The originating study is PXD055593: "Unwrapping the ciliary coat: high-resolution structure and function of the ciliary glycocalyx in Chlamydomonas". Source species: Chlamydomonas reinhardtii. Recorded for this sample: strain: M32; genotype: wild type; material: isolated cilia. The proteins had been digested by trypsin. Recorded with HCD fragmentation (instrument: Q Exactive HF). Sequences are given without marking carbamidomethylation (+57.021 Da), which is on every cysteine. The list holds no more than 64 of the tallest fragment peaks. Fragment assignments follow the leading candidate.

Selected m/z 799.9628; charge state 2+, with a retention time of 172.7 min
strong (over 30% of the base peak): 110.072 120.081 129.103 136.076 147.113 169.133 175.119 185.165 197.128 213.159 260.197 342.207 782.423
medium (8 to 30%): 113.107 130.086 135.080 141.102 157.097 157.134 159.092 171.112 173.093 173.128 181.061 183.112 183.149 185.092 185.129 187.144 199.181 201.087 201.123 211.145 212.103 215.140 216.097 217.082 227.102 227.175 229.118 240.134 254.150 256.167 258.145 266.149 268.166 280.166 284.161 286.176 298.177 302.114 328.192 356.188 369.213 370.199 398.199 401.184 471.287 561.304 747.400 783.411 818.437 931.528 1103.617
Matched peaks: 147.11 -> y1, 260.20 -> y2, 561.30 -> y4, 747.40 -> y6, 818.44 -> y7, 931.53 -> y8, 1103.62 -> y10, 213.16 -> b2, 129.10 -> y1-18, 130.09 -> y1-17, 185.17 -> a2, 240.13 -> internal-ASV-18, 256.17 -> internal-ALA, 258.15 -> internal-ASV, 266.15 -> internal-SPV-18, 268.17 -> internal-TAL-18, 280.17 -> internal-LSP-18, 284.16 -> internal-SPV, 286.18 -> internal-TAL, 298.18 -> internal-LSP, 369.21 -> internal-PVTA, 401.18 -> internal-VWD, 159.09 -> W immonium
Proposed peptides:
#1 VLSPVTALASVWDLK [99%]
Formula: C75H123N17O21
Calculated mass: 1597.9079 Da
Precursor error: +1.9 ppm
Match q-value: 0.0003
Measured neutral mass: 1597.911 Da
Cleavage: one end was not made by the enzyme
Residues whose order the peaks leave open: V1-L2, S3-V5, T6-A7, S10-V11, W12-D13